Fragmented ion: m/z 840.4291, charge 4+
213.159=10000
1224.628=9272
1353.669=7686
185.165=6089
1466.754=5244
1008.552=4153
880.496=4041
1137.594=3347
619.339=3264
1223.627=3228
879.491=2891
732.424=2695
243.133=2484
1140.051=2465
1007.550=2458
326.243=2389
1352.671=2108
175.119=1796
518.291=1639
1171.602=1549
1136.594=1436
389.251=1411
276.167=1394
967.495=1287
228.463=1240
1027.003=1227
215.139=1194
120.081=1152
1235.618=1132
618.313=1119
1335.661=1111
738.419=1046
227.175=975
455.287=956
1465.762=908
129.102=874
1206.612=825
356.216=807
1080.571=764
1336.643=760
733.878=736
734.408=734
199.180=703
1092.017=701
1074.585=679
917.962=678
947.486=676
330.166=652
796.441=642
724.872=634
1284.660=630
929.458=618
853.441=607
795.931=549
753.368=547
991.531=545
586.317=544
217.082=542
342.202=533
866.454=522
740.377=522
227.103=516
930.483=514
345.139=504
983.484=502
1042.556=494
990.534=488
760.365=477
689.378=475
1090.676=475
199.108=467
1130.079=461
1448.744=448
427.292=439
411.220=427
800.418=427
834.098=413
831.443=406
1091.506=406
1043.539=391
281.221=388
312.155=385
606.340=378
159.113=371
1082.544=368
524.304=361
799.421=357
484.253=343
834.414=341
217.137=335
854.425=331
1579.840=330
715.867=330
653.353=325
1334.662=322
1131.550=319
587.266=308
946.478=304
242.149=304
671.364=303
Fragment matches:
* 175.119 = y1 +R
* 738.419 = y13(2+)
* 795.931 = y14(2+) +D
* 853.441 = y15(2+) +D
* 917.962 = y16(2+) +E
* 983.484 = y17(2+) +M
* 1027.003 = y18(2+) +S
* 1091.506 = y19(2+) +E
* 1140.051 = y20(2+) +P
* 760.365 = y20(3+)
* 1082.544 = y28(3+)
* 227.175 = b2 +IL
* 740.377 = b6
* 967.495 = b8 +VQ
* 484.253 = b8(2+)
* 1080.571 = b9 +L
* 1131.550 = y20-NH3(2+)
* 411.220 = b7-H2O(2+)
* 199.180 = a2
* 120.081 = imm(F)
* 1092.017 = y19(2+) M+1
Peptide call: ILNHFDVQLPESMEDDGLSERQSVFAILR (0.90)
Modified residues: none
Formula: C147H232N40O48S
Precursor mass error: +6.2 ppm
Explained intensity: 13%
Cleavages seen: 13 of 28
Taxon: Homo sapiens
Another precursor seems to contribute: VLLESEQFLTELTR (2+, m/z 839.46): b2 213.159, y2 276.167, b3 326.243, y3 389.251, b4 455.287, y4 518.291, y5 619.339, b6 671.364, y6 732.424, b7 799.421, y7 879.491, y8 1007.550, y9 1136.594, y10 1223.627, y11 1352.671

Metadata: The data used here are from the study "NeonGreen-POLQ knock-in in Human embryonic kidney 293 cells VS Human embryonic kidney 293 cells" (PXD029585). Sample organism: Homo sapiens. Sample details: strain: HEK-293T; material: nuclear extract; extract: mNeonGreen-Trap immunoprecipitation. Proteins were subjected to digestion with trypsin. For these measurements the instrument was Orbitrap Exploris 480 and fragmentation was done by HCD.